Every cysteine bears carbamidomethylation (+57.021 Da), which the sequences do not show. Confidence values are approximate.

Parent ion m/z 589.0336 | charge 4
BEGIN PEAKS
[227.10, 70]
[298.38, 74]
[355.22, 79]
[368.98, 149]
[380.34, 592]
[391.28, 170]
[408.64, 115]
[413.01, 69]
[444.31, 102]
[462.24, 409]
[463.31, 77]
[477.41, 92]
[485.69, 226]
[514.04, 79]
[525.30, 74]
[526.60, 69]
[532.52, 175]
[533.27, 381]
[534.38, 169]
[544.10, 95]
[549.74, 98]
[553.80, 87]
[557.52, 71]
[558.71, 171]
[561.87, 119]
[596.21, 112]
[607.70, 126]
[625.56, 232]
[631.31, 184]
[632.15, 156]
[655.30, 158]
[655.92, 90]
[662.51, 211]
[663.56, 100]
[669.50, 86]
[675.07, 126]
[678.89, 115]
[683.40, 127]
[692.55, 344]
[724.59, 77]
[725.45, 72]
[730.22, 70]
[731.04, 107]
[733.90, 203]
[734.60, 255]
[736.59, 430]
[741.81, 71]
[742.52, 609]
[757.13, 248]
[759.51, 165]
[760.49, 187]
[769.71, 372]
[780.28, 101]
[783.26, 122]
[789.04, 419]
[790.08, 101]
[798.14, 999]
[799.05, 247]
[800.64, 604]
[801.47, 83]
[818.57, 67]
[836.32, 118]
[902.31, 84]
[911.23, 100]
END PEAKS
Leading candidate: GAGKQPGSASEGRGPEAGPEAASER
ID confidence: almost certain
Modifications: none; Formula: C94H153N33O38; Precursor error: -0.1 ppm; Share of listed intensity explained: 57%; Observed mass: 2352.105 Da
Peak identities:
BEGIN PEAKS
[227.10, 70] n/a
[298.38, 74] n/a
[355.22, 79] n/a
[368.98, 149] n/a
[380.34, 592] y7(2+)
[391.28, 170] y3
[408.64, 115] n/a
[413.01, 69] n/a
[444.31, 102] y4-18 or y9(2+)
[462.24, 409] y4
[463.31, 77] y4+i
[477.41, 92] n/a
[485.69, 226] n/a
[514.04, 79] n/a
[525.30, 74] n/a
[526.60, 69] n/a
[532.52, 175] n/a
[533.27, 381] y5
[534.38, 169] y5+i
[544.10, 95] n/a
[549.74, 98] n/a
[553.80, 87] n/a
[557.52, 71] y11(2+)
[558.71, 171] n/a
[561.87, 119] n/a
[596.21, 112] b7
[607.70, 126] n/a
[625.56, 232] n/a
[631.31, 184] n/a
[632.15, 156] n/a
[655.30, 158] n/a
[655.92, 90] n/a
[662.51, 211] y6
[663.56, 100] y6+i
[669.50, 86] b15(2+)
[675.07, 126] n/a
[678.89, 115] n/a
[683.40, 127] b8
[692.55, 344] y14(2+)
[724.59, 77] n/a
[725.45, 72] n/a
[730.22, 70] n/a
[731.04, 107] n/a
[733.90, 203] b16(2+)
[734.60, 255] n/a
[736.59, 430] n/a
[741.81, 71] n/a
[742.52, 609] y23(3+)
[757.13, 248] y15(2+)
[759.51, 165] y7
[760.49, 187] n/a
[769.71, 372] b17(2+)
[780.28, 101] n/a
[783.26, 122] n/a
[789.04, 419] b18-18(2+)
[790.08, 101] n/a
[798.14, 999] b18(2+)
[799.05, 247] n/a
[800.64, 604] y16(2+)
[801.47, 83] n/a
[818.57, 67] n/a
[836.32, 118] y17(2+)
[902.31, 84] n/a
[911.23, 100] b20(2+)
END PEAKS

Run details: This sample is of Sus scrofa domesticus origin. Conditions of this sample: strain: Pietrain; material: ejaculated spermatozoa; health: mature fertile; fraction: gel band 3; extract: SDS extraction, SDS-PAGE in-gel tryptic digest. Peptides were produced with trypsin as the protease. Acquired on LTQ Orbitrap Velos with CID. The fragment scans are low resolution (about ±0.5 m/z).